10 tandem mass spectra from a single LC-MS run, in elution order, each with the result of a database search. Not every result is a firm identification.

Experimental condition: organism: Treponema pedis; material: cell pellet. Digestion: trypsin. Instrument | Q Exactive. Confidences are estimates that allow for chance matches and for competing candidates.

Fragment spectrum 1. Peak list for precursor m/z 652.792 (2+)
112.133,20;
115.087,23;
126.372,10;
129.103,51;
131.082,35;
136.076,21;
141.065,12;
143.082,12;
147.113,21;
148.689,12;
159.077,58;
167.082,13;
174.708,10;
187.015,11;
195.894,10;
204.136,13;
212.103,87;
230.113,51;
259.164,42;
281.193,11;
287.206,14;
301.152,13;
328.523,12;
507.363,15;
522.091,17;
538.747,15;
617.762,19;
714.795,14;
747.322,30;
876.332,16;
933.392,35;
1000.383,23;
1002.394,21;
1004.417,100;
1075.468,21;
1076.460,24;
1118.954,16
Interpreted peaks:
147.113 → y1
204.136 → y2
747.322 → y7
933.392 → y9
1004.417 → y10
1075.468 → y11
159.077 → b2
230.113 → b3
301.152 → b4
1000.383 → b11
129.103 → y1-H2O
141.065 → b2-H2O
212.103 → b3-H2O
131.082 → a2
115.087 → internal-AA-CO
143.082 → internal-AA
Putative peptide: ASAAAADSFGETGK + a sodium ion in place of a proton (+21.982 Da) (site open) [fairly confident]
Measured neutral mass: 1303.569 Da

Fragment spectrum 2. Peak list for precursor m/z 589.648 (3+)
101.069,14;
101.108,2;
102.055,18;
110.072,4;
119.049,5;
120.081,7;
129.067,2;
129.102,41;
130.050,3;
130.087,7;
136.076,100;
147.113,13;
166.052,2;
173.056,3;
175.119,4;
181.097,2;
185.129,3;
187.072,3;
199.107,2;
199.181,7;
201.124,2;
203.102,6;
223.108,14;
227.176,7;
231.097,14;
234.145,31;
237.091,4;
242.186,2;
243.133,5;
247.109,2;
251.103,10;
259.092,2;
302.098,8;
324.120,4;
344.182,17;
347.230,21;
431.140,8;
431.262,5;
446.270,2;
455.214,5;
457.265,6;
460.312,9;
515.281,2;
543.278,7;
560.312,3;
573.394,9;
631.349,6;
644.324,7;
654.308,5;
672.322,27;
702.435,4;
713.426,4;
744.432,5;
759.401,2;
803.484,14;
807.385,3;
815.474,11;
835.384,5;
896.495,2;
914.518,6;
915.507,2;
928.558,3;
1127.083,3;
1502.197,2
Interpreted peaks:
147.113 → y1
234.145 → y2
347.230 → y3
460.312 → y4
573.394 → y5
702.435 → y6
803.484 → y7
242.186 → b2
543.278 → b5
672.322 → b6
835.384 → b7
129.102 → y1-H2O
130.087 → y1-NH3
914.518 → y8-NH3
199.107 → b4-NH3++
654.308 → b6-H2O
101.108 → a1
515.281 → a5
644.324 → a6
807.385 → a7
173.056 → internal-N(+0.98)G
187.072 → internal-GE
199.181 → internal-LI-CO
201.124 → internal-IS
203.102 → internal-TE-CO
227.176 → internal-LI
231.097 → internal-TE
243.133 → internal-EL
259.092 → internal-EE
302.098 → internal-N(+0.98)GE
344.182 → internal-TEL
431.140 → internal-N(+0.98)GEE
457.265 → internal-TELI
102.055 → Imm-E
136.076 → Imm-Y
Putative peptide: KLN(+0.98)GEEYQTELIISK picked at isotope +1 [fairly confident]
Measured neutral mass: 1765.922 Da (M+1 peak); Residues whose order the peaks leave open: K1-L2, N3-E5

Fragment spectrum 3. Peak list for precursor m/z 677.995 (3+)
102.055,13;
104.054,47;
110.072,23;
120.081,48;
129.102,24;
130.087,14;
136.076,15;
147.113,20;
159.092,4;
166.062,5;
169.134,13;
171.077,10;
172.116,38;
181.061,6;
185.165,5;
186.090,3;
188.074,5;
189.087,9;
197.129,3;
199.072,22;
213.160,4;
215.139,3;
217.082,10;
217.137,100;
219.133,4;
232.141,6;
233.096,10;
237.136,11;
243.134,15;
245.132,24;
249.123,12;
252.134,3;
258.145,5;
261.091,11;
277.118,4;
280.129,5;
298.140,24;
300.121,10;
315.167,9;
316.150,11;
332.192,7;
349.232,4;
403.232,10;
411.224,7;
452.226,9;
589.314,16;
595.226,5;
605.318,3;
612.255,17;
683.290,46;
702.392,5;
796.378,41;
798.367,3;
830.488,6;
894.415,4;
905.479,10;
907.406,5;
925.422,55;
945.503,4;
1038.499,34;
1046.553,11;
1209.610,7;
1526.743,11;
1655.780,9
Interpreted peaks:
147.113 → y1
332.192 → y3
403.232 → y4
589.314 → y5
702.392 → y6
830.488 → y7
945.503 → y8
1046.553 → y9
1209.610 → y10
605.318 → y10++
1526.743 → y13
1655.780 → y14
245.132 → b2
907.406 → b15++
129.102 → y1-H2O
130.087 → y1-NH3
315.167 → y3-NH3
217.137 → a2
102.055 → Imm-E
104.054 → Imm-M
136.076 → Imm-Y
159.092 → Imm-W
Putative peptide: MLMESTEYTDKLWANAK picked at isotope +1 [confident]
Measured neutral mass: 2030.963 Da (M+1 peak); Residues whose order the peaks leave open: M1-L2, S5-E7

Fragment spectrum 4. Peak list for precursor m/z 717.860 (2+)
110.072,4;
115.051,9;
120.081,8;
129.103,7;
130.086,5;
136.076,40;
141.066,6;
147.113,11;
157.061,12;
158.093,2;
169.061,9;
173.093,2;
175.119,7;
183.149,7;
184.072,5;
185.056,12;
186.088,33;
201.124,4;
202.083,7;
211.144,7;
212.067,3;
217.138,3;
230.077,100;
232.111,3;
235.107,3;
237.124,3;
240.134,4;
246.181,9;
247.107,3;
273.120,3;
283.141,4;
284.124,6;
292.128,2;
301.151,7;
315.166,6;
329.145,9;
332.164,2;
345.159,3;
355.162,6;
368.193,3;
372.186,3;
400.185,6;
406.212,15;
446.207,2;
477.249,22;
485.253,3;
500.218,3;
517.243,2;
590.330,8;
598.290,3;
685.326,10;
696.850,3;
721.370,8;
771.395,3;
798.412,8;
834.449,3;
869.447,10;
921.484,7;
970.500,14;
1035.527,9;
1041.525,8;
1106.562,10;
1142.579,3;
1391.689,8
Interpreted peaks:
147.113 → y1
246.181 → y2
406.212 → y3
477.249 → y4
590.330 → y5
721.370 → y6
834.449 → y7
921.484 → y8
1035.527 → y9
1106.562 → y10
230.077 → b2
329.145 → b3
400.185 → b4
129.103 → y1-H2O
130.086 → y1-NH3
212.067 → b2-H2O
202.083 → a2
301.151 → a3
372.186 → a4
158.093 → internal-AN-CO
186.088 → internal-AN
201.124 → internal-SL
273.120 → internal-ANS
315.166 → internal-NSL
332.164 → internal-SLM
345.159 → internal-IAC(+57.02)
446.207 → internal-NSLM
Putative peptide: NN(+0.98)VANSLMIAC(+57.02)VK [leaning]; alternatively N(+0.98)NVANSLMIAC(+57.02)VK [doubtful]
The site of the modification is ambiguous.
Measured neutral mass: 1433.705 Da

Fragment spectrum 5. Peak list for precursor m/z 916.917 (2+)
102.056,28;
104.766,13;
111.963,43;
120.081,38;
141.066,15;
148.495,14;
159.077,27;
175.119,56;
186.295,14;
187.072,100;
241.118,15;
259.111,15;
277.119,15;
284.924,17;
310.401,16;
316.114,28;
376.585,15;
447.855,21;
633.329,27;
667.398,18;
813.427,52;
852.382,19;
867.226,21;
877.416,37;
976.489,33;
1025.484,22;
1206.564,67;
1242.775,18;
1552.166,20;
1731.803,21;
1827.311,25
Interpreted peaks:
175.119 → y1
633.329 → y5
877.416 → y7
187.072 → b2
316.114 → b3
813.427 → y7-CH4SO
976.489 → y8-CH4SO
159.077 → a2
102.056 → Imm-E
120.081 → Imm-F
Putative peptide: GEEFVTEYPM(+15.99)PVFDR picked at isotope +1 [leaning]
Measured neutral mass: 1831.819 Da (M+1 peak)

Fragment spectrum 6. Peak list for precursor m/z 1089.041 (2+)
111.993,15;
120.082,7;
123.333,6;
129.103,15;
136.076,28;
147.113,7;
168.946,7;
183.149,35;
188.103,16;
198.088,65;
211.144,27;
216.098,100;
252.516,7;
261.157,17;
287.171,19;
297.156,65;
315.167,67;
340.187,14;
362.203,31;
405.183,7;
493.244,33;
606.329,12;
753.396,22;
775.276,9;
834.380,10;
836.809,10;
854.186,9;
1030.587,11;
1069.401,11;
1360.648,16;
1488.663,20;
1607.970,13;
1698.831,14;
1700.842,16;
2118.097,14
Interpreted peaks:
147.113 → y1
261.157 → y2
362.203 → y3
493.244 → y4
606.329 → y5
753.396 → y6
1698.831 → y15
216.098 → b2
315.167 → b3
129.103 → y1-H2O
198.088 → b2-H2O
297.156 → b3-H2O
188.103 → a2
287.171 → a3
183.149 → internal-PI-CO
211.144 → internal-PI
340.187 → internal-PIE
120.082 → Imm-F
136.076 → Imm-Y
Putative peptide: NTVYPIETDGGYLFLMTNK picked at isotope +1 [confident]
Measured neutral mass: 2176.067 Da (M+1 peak); Residues whose order the peaks leave open: N1-T2, P5-L13

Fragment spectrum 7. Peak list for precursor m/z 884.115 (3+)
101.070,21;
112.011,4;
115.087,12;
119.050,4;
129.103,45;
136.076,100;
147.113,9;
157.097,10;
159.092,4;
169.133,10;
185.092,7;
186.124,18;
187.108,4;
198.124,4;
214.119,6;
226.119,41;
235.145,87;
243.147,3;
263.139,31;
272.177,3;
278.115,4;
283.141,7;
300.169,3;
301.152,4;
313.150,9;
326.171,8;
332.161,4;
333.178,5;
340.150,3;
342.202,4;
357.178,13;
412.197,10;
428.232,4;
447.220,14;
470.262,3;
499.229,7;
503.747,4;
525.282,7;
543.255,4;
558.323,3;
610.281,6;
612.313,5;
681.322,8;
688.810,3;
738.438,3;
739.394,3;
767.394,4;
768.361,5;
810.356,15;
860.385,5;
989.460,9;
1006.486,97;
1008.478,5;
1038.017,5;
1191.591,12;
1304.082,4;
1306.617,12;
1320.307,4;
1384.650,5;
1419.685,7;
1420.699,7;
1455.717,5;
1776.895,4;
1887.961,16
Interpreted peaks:
147.113 → y1
333.178 → y3
610.281 → y5
681.322 → y6
810.356 → y7
1006.486 → y9
503.747 → y9++
1191.591 → y11
1306.617 → y12
1419.685 → y13
1038.017 → y18++
263.139 → b2
447.220 → b4
129.103 → y1-H2O
989.460 → y9-NH3
332.161 → b3-H2O
235.145 → a2
157.097 → internal-SP-CO
185.092 → internal-SP
186.124 → internal-GK
187.108 → internal-VS
198.124 → internal-PQ-CO
226.119 → internal-PQ
272.177 → internal-WL-CO
278.115 → internal-YN
300.169 → internal-WL
301.152 → internal-DGK
313.150 → internal-SPQ
326.171 → internal-PVE
342.202 → internal-DLI
357.178 → internal-LQD
412.197 → internal-PQW
470.262 → internal-LQDL
499.229 → internal-SPQW
525.282 → internal-PQWL
543.255 → internal-WLQD
768.361 → internal-PQWLQD
101.070 → Imm-Q
136.076 → Imm-Y
159.092 → Imm-W
1420.699 → y13 isotope
Putative peptide: YVSPQWLQDLIDGKPVEAYNGEK picked at isotope +1 [confident]
Measured neutral mass: 2649.323 Da (M+1 peak); Residues whose order the peaks leave open: Y1-V2, S3-P4, W6-L10, G13-K14, P15-V16, Y19-N20, G21-E22

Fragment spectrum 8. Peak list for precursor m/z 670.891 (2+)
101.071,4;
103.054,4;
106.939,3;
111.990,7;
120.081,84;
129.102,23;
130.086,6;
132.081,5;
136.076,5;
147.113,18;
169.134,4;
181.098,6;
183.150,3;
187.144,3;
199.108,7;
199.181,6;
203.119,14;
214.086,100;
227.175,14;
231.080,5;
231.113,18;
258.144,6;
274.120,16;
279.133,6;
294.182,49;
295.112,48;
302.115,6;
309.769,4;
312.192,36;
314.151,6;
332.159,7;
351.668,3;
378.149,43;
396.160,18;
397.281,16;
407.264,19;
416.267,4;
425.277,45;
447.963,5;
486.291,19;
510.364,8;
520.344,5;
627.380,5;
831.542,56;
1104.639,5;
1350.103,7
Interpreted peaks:
147.113 → y1
294.182 → y2
407.264 → y3
520.344 → y4
831.542 → y7
416.267 → y7++
295.112 → b2
396.160 → b3
129.102 → y1-H2O
130.086 → y1-NH3
231.113 → b2-CH4SO
332.159 → b3-CH4SO
378.149 → b3-H2O
181.098 → internal-PT-H2O
199.108 → internal-PT
199.181 → internal-LI-CO
227.175 → internal-LI
312.192 → internal-TIP
425.277 → internal-IPTL
120.081 → Imm-F
Putative peptide: FM(+15.99)TIPTLILFK picked at isotope +1 [confident]
Measured neutral mass: 1339.767 Da (M+1 peak); Residues whose order the peaks leave open: F1-M2, P5-L7

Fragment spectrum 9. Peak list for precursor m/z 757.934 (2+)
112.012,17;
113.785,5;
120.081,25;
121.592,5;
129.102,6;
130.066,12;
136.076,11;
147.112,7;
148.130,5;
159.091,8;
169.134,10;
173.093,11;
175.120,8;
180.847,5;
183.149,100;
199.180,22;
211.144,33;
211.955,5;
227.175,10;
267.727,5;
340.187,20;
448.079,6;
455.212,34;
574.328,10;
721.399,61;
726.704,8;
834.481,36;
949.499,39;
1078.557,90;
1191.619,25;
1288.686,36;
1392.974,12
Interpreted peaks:
175.120 → y1
574.328 → y5
721.399 → y6
834.481 → y7
949.499 → y8
1078.557 → y9
1191.619 → y10
1288.686 → y11
227.175 → b2
199.180 → a2
183.149 → internal-LP-CO
211.144 → internal-LP
340.187 → internal-PIE
455.212 → internal-PIED
120.081 → Imm-F
Putative peptide: LLPIEDIFTIQGR [confident]
Measured neutral mass: 1513.853 Da; Residues whose order the peaks leave open: T9-G12

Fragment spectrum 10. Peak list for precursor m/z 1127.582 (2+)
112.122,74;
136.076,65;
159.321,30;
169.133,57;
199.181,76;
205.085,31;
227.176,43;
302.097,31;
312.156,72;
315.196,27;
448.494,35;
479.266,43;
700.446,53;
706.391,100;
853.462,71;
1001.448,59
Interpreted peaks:
479.266 → y4
706.391 → y7
853.462 → y8
227.176 → b2
199.181 → a2
302.097 → internal-N(+0.98)GE
312.156 → internal-PVD
136.076 → Imm-Y
Putative peptide: LIAN(+0.98)GEPVDLYDVFGGLGQFK picked at isotope +1 [tentative]
Measured neutral mass: 2253.149 Da (M+1 peak)